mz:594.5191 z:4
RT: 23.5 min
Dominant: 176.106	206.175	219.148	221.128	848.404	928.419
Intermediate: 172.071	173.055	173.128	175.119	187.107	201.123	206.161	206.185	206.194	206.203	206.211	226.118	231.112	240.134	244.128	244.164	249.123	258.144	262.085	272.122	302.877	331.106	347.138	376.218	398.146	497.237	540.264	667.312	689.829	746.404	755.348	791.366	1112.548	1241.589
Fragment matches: 173.055 (b2); 226.118 (y5+++); 244.128 (a3); 258.144 (y2-NH3); 272.122 (b3); 347.138 (C[Carbamidomethyl]SV internal); 376.218 (y3); 398.146 (MHE internal); 689.829 (y11++); 755.348 (y12++); 791.366 (y6); 848.404 (y14++); 928.419 (y7); 1112.548 (y9); 1241.589 (y10)
Peptide call: GDVFTC[Carbamidomethyl]SVMHEALHN[Deamidated]HYTQK (45%); alternatively GDVFTC[Carbamidomethyl]SVMHEALHNHYTQ[Deamidated]K (40%); alternatively another sequence or form (15%)
Measured neutral mass: 2374.047 Da

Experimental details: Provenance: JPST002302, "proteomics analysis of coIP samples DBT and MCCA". Taxonomy: Mus musculus. Experimental condition: treatment: anti-DBT antibody pull-down. Digestion protease: trypsin. Fragmentation was carried out by HCD, with Q Exactive as the instrument.